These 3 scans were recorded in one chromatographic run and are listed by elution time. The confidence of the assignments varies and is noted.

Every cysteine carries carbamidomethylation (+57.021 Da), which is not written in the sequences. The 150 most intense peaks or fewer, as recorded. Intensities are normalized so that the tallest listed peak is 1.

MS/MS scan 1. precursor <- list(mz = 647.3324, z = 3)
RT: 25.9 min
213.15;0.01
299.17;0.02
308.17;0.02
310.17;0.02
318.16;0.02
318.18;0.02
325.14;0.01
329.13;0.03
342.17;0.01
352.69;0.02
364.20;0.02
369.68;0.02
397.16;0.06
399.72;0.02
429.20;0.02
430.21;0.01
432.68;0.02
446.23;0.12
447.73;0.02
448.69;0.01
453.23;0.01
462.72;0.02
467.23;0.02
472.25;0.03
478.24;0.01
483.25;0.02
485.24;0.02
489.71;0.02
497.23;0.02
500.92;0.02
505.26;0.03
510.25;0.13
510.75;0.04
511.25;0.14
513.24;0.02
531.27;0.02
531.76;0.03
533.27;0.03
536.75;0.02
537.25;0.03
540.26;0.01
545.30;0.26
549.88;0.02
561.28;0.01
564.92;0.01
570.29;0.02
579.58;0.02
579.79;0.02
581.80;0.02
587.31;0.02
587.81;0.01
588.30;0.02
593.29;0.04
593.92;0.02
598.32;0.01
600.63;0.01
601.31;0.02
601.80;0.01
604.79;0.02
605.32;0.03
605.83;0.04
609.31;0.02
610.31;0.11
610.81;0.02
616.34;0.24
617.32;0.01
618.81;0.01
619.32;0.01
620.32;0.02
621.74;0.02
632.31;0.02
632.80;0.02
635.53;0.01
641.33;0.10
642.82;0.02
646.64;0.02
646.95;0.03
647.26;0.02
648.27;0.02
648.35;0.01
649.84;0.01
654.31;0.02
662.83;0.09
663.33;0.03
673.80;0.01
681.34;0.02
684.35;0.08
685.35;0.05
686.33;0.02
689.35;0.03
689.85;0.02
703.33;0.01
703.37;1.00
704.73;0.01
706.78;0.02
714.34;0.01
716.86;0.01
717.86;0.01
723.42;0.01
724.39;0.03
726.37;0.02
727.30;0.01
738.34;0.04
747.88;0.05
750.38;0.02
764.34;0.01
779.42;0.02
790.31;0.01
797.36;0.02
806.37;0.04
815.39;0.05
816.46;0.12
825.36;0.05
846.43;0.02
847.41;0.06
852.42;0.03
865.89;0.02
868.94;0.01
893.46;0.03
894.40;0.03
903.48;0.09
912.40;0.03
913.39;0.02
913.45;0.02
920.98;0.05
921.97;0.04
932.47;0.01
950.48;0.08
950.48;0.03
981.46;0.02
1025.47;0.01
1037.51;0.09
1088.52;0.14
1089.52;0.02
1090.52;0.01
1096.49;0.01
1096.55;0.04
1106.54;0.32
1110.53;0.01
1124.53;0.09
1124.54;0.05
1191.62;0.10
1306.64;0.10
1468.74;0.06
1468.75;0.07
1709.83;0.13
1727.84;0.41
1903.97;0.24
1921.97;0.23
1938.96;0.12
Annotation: 308.17 = internal-HLG, 318.18 = y3, 399.72 = y8-H2O++, 429.20 = y4-NH3, 446.23 = y4, 467.23 = b9-NH3++, 472.25 = b4, 510.25 = b10-H2O++, 510.75 = b10-H2O++ isotope, 545.30 = y5, 609.31 = b5, 610.31 = b12-H2O++, 610.81 = b12-H2O++ isotope, 616.34 = y6, 619.32 = b12++, 641.33 = precursor-H2O+++, 654.31 = b13-NH3++, 662.83 = b13++, 663.33 = b13++ isotope, 686.33 = y7-NH3, 689.35 = b14-H2O++, 689.85 = b14-H2O++ isotope, 703.37 = y7, 726.37 = y15-NH3++, 747.88 = b15++, 779.42 = b7, 806.37 = y16-NH3++, 816.46 = y8, 868.94 = b17++, 893.46 = b8, 903.48 = y9, 920.98 = y18++, 932.47 = b9-H2O, 950.48 = b9, 1037.51 = b10, 1096.55 = a11, 1106.54 = b11-H2O, 1124.54 = b11, 1306.64 = b13-H2O, 1468.75 = y15, 1709.83 = y17-H2O, 1727.84 = y17
Best match: VIVCHLGNGSSISAVQNGK (secure, 99%)
Precursor error: -9.9 ppm
Matched intensity: 55%
Observed mass: 1938.975 Da

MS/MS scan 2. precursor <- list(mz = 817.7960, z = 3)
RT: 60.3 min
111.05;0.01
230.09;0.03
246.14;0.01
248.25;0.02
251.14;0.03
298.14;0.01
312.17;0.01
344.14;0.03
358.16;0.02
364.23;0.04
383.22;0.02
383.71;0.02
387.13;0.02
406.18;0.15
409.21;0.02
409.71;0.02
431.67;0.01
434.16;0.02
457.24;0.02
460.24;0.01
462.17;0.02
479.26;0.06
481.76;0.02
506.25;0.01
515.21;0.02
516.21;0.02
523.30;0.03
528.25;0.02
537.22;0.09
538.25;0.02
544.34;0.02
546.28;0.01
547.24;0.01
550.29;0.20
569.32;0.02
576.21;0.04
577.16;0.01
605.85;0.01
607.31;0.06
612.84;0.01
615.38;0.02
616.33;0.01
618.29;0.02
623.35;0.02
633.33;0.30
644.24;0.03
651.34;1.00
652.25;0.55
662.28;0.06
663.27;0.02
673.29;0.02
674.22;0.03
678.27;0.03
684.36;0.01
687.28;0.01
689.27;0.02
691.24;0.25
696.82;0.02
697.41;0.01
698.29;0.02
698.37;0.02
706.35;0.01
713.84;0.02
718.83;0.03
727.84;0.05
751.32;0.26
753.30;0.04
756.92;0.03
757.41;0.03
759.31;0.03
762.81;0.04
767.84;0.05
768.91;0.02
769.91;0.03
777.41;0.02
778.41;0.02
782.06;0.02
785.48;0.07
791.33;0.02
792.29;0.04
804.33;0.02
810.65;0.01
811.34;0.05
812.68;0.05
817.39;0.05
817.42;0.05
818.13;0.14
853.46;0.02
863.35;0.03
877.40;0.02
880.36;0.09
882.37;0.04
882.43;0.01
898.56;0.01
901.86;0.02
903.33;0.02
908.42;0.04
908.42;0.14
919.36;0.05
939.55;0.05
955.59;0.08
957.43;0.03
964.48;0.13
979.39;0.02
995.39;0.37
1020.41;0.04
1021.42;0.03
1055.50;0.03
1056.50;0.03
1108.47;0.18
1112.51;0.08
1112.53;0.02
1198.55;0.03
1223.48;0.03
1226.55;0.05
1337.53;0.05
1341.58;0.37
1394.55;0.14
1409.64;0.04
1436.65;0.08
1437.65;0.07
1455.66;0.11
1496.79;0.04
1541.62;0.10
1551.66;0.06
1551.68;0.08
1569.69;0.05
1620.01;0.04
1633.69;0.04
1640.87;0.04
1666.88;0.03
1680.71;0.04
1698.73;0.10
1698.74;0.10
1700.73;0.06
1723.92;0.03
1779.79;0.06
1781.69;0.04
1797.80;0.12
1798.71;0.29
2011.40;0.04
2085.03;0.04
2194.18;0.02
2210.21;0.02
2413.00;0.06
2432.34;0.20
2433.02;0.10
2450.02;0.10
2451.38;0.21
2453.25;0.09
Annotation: 544.34 = y6, 569.32 = b11++, 605.85 = y14-NH3++, 612.84 = b12++, 615.38 = y7, 697.41 = b7, 698.37 = b14++, 756.92 = y17++, 757.41 = y17++ isotope, 768.91 = b16-NH3++, 777.41 = b16++, 785.48 = y9, 853.46 = b18-H2O++, 898.56 = y10, 939.55 = b9, 955.59 = y11, 1496.79 = b15, 1666.88 = b17, 1723.92 = b18, 2210.21 = y24, 2451.38 = precursor
Best match: LKPGSTIIEPTSGNTGIGLAAIAAAK (uncertain, 60%)
Observed mass: 2450.366 Da

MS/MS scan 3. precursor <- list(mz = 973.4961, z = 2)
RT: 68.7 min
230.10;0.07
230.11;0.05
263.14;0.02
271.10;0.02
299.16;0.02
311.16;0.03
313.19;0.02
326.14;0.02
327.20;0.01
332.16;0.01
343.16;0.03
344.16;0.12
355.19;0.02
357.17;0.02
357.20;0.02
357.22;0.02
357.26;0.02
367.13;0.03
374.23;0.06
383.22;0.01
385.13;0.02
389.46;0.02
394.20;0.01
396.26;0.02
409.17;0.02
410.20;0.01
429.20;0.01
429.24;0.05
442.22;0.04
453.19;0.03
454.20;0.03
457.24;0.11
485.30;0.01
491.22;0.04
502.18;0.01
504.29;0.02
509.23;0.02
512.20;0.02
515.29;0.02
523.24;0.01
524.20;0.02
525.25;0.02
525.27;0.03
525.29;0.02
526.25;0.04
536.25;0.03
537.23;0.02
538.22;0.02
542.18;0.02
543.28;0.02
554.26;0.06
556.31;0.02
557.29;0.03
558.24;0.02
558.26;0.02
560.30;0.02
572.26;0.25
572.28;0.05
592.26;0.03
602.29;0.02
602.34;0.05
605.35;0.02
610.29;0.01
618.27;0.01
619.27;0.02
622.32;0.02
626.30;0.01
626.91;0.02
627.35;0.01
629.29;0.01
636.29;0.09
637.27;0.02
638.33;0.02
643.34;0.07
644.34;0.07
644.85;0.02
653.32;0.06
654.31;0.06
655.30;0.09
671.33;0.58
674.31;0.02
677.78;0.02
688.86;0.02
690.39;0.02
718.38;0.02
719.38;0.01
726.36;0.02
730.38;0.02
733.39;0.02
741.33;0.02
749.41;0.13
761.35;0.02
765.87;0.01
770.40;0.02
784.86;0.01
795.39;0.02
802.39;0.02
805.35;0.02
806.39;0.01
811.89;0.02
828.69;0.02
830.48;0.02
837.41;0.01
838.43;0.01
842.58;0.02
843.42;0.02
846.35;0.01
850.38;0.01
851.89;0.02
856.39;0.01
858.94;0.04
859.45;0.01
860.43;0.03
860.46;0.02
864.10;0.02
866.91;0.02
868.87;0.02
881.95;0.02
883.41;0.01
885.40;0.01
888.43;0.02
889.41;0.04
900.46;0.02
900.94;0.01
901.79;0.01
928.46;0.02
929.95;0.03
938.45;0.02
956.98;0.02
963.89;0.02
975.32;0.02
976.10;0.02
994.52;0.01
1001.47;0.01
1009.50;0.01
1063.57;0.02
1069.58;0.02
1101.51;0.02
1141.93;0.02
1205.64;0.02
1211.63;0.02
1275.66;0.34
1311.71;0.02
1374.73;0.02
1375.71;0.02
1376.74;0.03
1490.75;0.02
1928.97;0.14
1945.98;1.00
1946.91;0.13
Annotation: 230.11 = b2, 344.16 = b3, 357.17 = internal-DIQ, 357.22 = y3-NH3, 374.23 = y3, 429.24 = a4, 442.22 = internal-NLDV, 457.24 = b4, 554.26 = b5-H2O, 572.26 = b5, 602.34 = y5, 638.33 = y11++, 643.34 = a6, 653.32 = b6-H2O, 654.31 = b6-NH3, 671.33 = b6, 674.31 = internal-PDNSIF, 749.41 = y6, 858.94 = y15++, 859.45 = y15++ isotope, 883.41 = b8, 1063.57 = y9, 1275.66 = y11, 1374.73 = y12, 1945.98 = precursor
Best match: TQNLDVPDNSIFDIQVK (secure, 99%)
Precursor error: -0.8 ppm
Matched intensity: 54%
Observed mass: 1944.978 Da

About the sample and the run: Proteins were cut into peptides with trypsin.